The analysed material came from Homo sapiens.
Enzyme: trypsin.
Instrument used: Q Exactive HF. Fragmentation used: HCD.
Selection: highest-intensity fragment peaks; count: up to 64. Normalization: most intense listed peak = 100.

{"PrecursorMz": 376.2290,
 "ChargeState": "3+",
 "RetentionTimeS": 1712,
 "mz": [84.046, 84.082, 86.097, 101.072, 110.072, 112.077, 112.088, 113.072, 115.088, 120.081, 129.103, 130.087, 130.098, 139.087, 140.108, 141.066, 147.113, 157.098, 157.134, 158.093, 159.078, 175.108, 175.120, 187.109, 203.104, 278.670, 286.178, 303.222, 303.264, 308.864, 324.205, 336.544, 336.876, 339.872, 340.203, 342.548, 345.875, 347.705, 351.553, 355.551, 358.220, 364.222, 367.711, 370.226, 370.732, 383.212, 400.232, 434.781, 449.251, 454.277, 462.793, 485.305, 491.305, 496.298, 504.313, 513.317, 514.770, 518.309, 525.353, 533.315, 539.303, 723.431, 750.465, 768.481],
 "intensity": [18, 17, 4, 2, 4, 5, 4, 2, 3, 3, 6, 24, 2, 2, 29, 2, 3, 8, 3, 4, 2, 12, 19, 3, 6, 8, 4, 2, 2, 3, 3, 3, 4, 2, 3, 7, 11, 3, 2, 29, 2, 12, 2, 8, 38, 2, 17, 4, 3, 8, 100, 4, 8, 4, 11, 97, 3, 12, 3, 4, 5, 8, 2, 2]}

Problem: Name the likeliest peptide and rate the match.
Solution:
* TTK[Propionyl]K[Propionyl]RPQR [0.90]

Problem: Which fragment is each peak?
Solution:
84.046 Q-NH3 immonium
101.072 Q immonium
112.088 R-NH3 immonium
158.093 y(1)-NH3
175.108 a(2)
175.120 y(1)
203.104 b(2)
278.670 y(4)++
286.178 b(4)++
308.864 y(6)+++
342.548 y(7)+++
370.226 precursor-H2O+++
370.732 y(5)++
400.232 y(3)
454.277 y(6)-NH3++
462.793 y(6)++
504.313 y(7)-H2O++
513.317 y(7)++
525.353 K[Propionyl]K[Propionyl]R internal
539.303 y(4)-NH3
723.431 y(5)-NH3